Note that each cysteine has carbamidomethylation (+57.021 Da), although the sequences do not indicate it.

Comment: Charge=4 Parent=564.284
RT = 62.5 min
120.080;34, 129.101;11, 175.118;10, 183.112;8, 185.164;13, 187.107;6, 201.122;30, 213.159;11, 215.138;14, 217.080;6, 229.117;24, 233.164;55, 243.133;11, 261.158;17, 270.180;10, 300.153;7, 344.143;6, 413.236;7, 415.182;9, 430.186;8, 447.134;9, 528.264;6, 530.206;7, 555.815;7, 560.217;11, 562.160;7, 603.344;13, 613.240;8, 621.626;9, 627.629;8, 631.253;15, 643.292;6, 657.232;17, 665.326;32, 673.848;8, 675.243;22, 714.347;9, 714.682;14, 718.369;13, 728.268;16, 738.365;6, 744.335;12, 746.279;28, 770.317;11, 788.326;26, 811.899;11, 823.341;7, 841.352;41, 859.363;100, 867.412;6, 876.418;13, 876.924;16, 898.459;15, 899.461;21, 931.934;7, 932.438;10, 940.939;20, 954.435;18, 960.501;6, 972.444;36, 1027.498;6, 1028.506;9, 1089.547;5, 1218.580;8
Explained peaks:
- 175.12: y1
- 603.34: y5
- 718.37: y6
- 960.50: y8
- 1089.55: y9
- 1218.58: y10
- 673.85: y11 2+
- 738.37: y12 2+
- 811.90: y13 2+
- 876.42: y14 2+
- 940.94: y15 2+
- 627.63: y15 3+
- 665.33: y16 3+
- 714.35: y17 3+
- 261.16: b2
- 876.92: b14 2+
- 867.41: y14-H2O 2+
- 931.93: y15-H2O 2+
- 932.44: b15-H2O 2+
- 233.16: a2
- 120.08: Imm-F
- 714.68: y17 3+ isotope
Suggested sequence: LFLEEFEKEENKDTEVVR, probability 50%; else LFIEEFEKEENKDTEVVR, probability 50%
Observed mass: 2253.107 Da

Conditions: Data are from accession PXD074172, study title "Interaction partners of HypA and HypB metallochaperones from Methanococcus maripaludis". The sample analysed here came from Methanococcus maripaludis. Sample conditions: material: Strep-Tactin affinity-purified protein complexes. Proteins were proteolysed with trypsin. Instrument = Orbitrap Fusion Lumos.